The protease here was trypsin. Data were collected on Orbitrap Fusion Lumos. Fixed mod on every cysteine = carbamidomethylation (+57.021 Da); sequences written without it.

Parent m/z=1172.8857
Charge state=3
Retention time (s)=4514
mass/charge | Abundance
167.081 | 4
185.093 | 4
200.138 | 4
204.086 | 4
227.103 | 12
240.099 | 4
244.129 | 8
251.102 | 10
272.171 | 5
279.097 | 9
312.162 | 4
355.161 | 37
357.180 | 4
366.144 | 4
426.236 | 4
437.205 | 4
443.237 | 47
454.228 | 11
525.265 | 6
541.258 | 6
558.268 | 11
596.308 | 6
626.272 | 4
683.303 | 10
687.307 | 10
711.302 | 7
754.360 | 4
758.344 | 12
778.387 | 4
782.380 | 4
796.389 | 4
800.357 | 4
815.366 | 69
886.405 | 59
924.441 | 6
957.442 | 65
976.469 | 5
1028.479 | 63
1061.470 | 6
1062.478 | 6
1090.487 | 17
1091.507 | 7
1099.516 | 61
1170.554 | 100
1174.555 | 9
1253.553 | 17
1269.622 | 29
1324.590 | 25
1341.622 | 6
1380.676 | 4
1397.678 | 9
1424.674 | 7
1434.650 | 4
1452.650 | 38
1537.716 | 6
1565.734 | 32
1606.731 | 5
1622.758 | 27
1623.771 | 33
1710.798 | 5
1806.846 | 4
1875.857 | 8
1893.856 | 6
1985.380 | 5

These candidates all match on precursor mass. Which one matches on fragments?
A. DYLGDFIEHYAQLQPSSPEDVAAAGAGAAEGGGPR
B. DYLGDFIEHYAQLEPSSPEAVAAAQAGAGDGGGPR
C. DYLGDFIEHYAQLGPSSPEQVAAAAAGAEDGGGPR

C fits best. Totals of matched b and y ions: 11 for A, 12 for B and 27 for C.

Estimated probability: 99%
Fragment ions: 272.171 y2, 443.237 y5, 558.268 y6, 687.307 y7, 758.344 y8, 815.366 y9, 886.405 y10, 957.442 y11, 1028.479 y12, 1099.516 y13, 1170.554 y14, 1269.622 y15, 1397.678 y16, 1623.771 y18, 1710.798 y19, 976.469 y22++, 279.097 b2, 711.302 b6, 1090.487 b9, 1253.553 b10, 1324.590 b11, 1452.650 b12, 1565.734 b13, 1622.758 b14, 1806.846 b16, 1893.856 b17, 1537.716 b30++, 541.258 y13-H2O++, 1434.650 b12-H2O, 1875.857 b17-H2O, 251.102 a2, 683.303 a6, 167.081 int. PS-H2O, 185.093 int. PS, 227.103 int. PE, 355.161 int. PEQ, 357.180 int. EQV, 454.228 int. PEQV, 525.265 int. PEQVA, 596.308 int. PEQVAA